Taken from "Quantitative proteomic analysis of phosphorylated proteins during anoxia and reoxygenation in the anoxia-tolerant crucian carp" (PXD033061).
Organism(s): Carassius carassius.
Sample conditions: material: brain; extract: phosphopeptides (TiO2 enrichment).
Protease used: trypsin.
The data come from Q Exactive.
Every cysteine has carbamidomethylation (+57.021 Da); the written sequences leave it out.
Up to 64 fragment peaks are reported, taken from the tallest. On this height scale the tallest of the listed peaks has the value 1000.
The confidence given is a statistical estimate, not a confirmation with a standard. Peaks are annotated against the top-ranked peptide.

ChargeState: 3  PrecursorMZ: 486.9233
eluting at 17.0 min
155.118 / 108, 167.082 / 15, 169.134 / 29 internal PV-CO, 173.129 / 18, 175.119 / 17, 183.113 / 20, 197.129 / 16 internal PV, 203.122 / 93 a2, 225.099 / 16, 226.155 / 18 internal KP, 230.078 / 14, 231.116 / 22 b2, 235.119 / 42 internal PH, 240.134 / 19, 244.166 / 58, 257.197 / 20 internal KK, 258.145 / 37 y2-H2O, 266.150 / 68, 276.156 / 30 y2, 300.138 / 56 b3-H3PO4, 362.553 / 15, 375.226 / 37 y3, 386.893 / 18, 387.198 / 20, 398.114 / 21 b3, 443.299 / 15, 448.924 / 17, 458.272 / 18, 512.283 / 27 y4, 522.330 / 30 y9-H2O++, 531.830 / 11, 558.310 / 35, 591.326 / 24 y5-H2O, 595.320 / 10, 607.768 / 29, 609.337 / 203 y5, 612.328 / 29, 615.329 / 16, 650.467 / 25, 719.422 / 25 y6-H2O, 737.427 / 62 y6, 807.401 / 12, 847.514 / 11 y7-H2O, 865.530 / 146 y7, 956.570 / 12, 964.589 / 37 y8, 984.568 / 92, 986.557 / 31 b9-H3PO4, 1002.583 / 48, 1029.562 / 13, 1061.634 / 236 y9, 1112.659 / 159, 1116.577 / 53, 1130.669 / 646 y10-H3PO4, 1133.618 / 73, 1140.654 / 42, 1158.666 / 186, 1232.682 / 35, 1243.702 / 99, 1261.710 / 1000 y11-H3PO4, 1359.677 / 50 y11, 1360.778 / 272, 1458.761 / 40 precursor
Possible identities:
  VMS[Phospho]PVKKPHVEK - secure, 99%
Calculated monoisotopic mass: 1457.7466 Da
Source protein: Microtubule-associated protein (LOC113053035, A0A6P6KM76)
Position in protein: 1226-1237
Order taken from the database: E11-K12